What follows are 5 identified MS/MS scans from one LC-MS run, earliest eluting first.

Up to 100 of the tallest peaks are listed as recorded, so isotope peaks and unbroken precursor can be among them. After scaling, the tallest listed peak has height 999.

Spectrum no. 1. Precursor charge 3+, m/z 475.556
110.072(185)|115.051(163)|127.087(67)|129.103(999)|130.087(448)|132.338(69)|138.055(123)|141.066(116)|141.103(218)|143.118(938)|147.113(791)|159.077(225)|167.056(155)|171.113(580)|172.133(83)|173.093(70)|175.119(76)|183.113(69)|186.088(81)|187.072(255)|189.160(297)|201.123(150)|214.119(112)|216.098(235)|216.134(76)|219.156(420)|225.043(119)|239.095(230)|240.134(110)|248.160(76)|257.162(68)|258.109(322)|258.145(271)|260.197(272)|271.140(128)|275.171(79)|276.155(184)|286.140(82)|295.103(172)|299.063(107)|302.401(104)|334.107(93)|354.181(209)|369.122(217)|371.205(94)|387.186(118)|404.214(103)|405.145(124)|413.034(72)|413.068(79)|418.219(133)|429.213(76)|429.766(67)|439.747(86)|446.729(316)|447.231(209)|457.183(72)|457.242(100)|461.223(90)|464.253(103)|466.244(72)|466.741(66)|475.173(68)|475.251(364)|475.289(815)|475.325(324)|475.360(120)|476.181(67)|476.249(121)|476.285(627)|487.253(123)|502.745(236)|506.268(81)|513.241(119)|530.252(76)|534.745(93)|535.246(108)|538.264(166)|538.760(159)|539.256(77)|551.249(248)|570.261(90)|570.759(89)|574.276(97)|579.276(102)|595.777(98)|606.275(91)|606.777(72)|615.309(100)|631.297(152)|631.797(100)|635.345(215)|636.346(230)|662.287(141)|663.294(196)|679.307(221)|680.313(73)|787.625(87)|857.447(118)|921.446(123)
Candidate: VADAM[Oxidation]K[GG]QM[Oxidation]QEK, 99%
Modifications: oxidation on M5, a diglycine remnant of ubiquitin on K6 and oxidation on M8
Matched intensity: 41%
What each peak is: y1-18 = 129.103, y1-17 = 130.087, a2 = 143.118, y1 = 147.113, b2 = 171.113, internal ADA = 258.109, a3 = 258.145, y2 = 276.155, b3 = 286.140, internal DAM[Oxidation] = 334.107, y3-17 = 387.186, y3 = 404.214, internal M[Oxidation]QE = 405.145, y6(2+) = 461.223, y4-64 = 487.253, y7-64(2+) = 502.745, y7(2+) = 534.745, y7(2+)+i = 535.246, y8-64(2+) = 538.264, y4 = 551.249, y8(2+) = 570.261, y8(2+)+i = 570.759, y5-64 = 615.309, y10-64(2+) = 631.297, y10-64(2+)+i = 631.797, y5-17 = 662.287, y10(2+) = 663.294, y5 = 679.307, y5+i = 680.313, y6-64 = 857.447, y6 = 921.446

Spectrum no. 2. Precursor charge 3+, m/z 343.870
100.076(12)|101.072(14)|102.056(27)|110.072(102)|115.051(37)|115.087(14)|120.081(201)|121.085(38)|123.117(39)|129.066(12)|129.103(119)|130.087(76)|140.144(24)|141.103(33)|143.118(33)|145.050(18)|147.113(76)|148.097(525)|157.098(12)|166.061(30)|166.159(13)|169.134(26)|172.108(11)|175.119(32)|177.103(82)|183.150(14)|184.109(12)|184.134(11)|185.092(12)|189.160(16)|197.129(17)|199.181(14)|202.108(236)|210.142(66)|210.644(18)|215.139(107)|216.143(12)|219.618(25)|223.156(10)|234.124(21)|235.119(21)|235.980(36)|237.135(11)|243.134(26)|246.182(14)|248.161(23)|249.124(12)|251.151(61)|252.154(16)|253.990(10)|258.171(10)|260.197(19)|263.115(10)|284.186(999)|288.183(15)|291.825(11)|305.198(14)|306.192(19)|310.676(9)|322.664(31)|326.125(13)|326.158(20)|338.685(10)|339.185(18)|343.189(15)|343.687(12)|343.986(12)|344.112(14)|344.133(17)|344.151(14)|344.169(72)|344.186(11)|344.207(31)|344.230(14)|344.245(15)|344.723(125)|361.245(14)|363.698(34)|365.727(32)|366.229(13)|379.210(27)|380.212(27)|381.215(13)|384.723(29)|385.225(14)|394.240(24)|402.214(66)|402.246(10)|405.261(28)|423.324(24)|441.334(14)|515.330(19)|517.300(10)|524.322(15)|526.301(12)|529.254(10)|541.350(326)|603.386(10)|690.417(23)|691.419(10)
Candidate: LEPSK[GG]ITK, 90%
Modifications: a diglycine remnant of ubiquitin on K5
Matched intensity: 11%
What each peak is: imm. E = 102.056, y1-18 = 129.103, y1-17 = 130.087, y1 = 147.113, a2 = 215.139, a2+i = 216.143, b2 = 243.134, y2 = 248.161, y3 = 361.245, y6(2+) = 394.240, y4 = 603.386, y5 = 690.417, y5+i = 691.419

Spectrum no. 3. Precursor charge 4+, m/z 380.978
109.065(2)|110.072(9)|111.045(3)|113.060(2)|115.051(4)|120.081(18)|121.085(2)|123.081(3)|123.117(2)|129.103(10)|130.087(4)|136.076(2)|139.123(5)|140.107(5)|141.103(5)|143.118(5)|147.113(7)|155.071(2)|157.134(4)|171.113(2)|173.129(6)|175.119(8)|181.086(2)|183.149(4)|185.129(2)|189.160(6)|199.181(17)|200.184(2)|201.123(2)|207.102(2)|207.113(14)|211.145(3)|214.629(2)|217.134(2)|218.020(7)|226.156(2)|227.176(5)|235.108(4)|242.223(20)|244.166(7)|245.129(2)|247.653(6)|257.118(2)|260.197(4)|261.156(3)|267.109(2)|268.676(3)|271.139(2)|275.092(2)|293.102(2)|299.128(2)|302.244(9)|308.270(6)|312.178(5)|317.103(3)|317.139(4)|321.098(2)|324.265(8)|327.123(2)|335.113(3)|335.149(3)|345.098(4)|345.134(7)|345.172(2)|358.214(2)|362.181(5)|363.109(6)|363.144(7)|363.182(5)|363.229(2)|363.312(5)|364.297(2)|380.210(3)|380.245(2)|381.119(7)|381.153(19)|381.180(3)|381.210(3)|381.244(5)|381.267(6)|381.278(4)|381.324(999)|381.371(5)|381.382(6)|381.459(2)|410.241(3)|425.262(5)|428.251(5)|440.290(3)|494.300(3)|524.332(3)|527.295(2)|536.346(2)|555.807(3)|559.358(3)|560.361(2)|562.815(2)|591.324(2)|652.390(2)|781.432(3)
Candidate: LLLASK[GG]EQVLHR, 99%
Modifications: a diglycine remnant of ubiquitin on K6
Matched intensity: 4%
What each peak is: imm. H = 110.072, y1 = 175.119, a2 = 199.181, a2+i = 200.184, b2 = 227.176, y2 = 312.178, y3 = 425.262, y4 = 524.332, y8(2+) = 555.807, y9(2+) = 591.324, y5 = 652.390, y6 = 781.432

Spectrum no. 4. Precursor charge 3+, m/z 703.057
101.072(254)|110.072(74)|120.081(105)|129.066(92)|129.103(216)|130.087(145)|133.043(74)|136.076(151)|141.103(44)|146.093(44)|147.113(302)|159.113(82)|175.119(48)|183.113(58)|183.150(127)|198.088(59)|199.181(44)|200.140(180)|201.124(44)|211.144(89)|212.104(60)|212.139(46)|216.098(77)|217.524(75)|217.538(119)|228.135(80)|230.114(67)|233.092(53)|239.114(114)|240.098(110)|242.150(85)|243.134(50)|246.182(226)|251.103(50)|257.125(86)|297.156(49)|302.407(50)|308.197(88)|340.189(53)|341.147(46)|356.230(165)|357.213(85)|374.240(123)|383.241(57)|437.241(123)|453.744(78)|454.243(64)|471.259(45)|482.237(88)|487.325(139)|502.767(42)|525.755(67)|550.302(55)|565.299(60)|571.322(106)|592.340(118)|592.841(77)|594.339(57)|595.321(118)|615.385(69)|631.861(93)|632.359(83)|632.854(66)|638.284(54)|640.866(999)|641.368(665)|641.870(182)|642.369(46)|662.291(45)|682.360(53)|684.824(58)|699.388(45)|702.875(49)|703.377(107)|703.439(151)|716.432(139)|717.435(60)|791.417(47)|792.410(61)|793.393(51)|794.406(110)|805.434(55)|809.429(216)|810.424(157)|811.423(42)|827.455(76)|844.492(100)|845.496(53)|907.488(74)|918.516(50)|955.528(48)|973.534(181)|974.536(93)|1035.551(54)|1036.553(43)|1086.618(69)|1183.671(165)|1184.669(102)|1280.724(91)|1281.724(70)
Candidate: QQK[GG]LSQPPLEQTQLQVK, 99%
Modifications: a diglycine remnant of ubiquitin on K3
Matched intensity: 73%
What each peak is: a1 = 101.072, y1-18 = 129.103, y1-17 = 130.087, y1 = 147.113, internal LS-18 = 183.113, internal PL-28 = 183.150, internal SQ-18 = 198.088, internal QV-28 = 200.140, internal LS = 201.124, internal PL = 211.144, internal QT-18 = 212.104, internal SQ = 216.098, internal QV = 228.135, internal QT = 230.114, b2-18 = 239.114, b2-17 = 240.098, internal QL = 242.150, internal LE = 243.134, y2 = 246.182, b2 = 257.125, y5(2+) = 308.197, internal PLE = 340.189, y3-18 = 356.230, y3-17 = 357.213, y3 = 374.240, internal PPLE = 437.241, b7-18(2+) = 453.744, b7-18(2+)+i = 454.243, internal QTQL = 471.259, b3-17 = 482.237, y4 = 487.325, b8-17(2+) = 502.767, internal PPLEQ = 565.299, internal QK[GG]LS = 571.322, y10(2+) = 592.340, y10(2+)+i = 592.841, b4-18 = 594.339, b4-17 = 595.321, y5 = 615.385, y11-18(2+) = 631.861, y11-18(2+)+i = 632.359, y11(2+) = 640.866, y11(2+)+i = 641.368, y11(2+)+2i = 641.870, y11(2+)+3i = 642.369, b5-17 = 682.360, y6 = 716.432, y6+i = 717.435, b6-18 = 809.429, y7 = 844.492, y7+i = 845.496, y8-18 = 955.528, y8 = 973.534, y8+i = 974.536, y9 = 1086.618, y10 = 1183.671, y10+i = 1184.669, y11 = 1280.724, y11+i = 1281.724

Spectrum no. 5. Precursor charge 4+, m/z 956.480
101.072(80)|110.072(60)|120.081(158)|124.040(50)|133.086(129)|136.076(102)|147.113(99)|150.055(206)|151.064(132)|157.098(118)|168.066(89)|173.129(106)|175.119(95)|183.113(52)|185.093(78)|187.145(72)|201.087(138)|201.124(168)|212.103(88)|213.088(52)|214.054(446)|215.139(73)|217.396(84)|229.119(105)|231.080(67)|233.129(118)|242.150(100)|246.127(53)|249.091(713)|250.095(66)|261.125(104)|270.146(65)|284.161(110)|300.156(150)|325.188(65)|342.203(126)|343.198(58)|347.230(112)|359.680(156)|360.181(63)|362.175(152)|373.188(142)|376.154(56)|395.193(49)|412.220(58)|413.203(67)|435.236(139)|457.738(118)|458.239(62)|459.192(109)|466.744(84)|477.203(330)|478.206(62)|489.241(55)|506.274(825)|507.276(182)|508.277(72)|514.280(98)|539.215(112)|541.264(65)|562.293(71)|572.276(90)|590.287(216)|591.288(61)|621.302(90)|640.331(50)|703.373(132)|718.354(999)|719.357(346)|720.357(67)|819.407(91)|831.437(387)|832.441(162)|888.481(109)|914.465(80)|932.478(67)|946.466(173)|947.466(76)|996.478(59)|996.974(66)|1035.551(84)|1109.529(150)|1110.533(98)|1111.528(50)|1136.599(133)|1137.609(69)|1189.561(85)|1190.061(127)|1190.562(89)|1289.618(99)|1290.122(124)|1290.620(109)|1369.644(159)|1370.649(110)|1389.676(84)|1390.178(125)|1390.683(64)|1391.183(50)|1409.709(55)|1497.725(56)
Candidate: TM[Oxidation]LDILQTLSLSLSADIHK[GG]DQPYYDIPDAPYR, 99%
Modifications: oxidation on M2 and a diglycine remnant of ubiquitin on K19
Matched intensity: 74%
What each peak is: imm. Q = 101.072, imm. H = 110.072, imm. Y = 136.076, internal LS-28 = 173.129, y1 = 175.119, internal LS-18 = 183.113, b2-64 = 185.093, internal TL-28 = 187.145, internal LS = 201.124, internal PD = 213.088, internal TL = 215.139, internal LD = 229.119, b2-18 = 231.080, internal PY-28 = 233.129, internal LQ = 242.150, b2 = 249.091, b2+i = 250.095, internal PY = 261.125, internal ADI = 300.156, internal LQT-18 = 325.188, internal LDI = 342.203, internal LQT = 343.198, y6(2+) = 359.680, y6(2+)+i = 360.181, b3 = 362.175, internal M[Oxidation]LD = 376.154, b4-64 = 413.203, y3 = 435.236, b4-18 = 459.192, b4 = 477.203, b4+i = 478.206, internal M[Oxidation]LDI = 489.241, y4 = 506.274, y4+i = 507.276, y4+2i = 508.277, internal PYYD = 539.215, a5 = 562.293, b5-18 = 572.276, b5 = 590.287, b5+i = 591.288, y5 = 621.302, b6 = 703.373, y6 = 718.354, y6+i = 719.357, y6+2i = 720.357, b7 = 831.437, b7+i = 832.441, b8-18 = 914.465, b8 = 932.478, y8 = 946.466, y8+i = 947.466, y15(2+) = 996.478, y15(2+)+i = 996.974, y9 = 1109.529, y9+i = 1110.533, y9+2i = 1111.528, y19(2+) = 1189.561, y19(2+)+i = 1190.061, y19(2+)+2i = 1190.562, y21(2+) = 1289.618, y21(2+)+i = 1290.122, y21(2+)+2i = 1290.620, y11 = 1369.644, y11+i = 1370.649, y23(2+) = 1389.676, y23(2+)+i = 1390.178, y23(2+)+2i = 1390.683, y23(2+)+3i = 1391.183

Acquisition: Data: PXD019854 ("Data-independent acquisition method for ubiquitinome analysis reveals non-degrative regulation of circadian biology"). The sample was sourced from Homo sapiens. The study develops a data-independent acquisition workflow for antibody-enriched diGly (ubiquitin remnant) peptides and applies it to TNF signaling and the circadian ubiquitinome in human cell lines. The sample: strain: U2OS; material: cells; treatment: MG132 (proteasome inhibitor); dose: 10 µM; time: 4 h; medium: DMEM with 10% fetal bovine serum; extract: diGly (K-ε-GG) antibody enrichment; fraction: pool P1. The proteins had been digested by trypsin. Instrument: Q Exactive (fragmentation by HCD).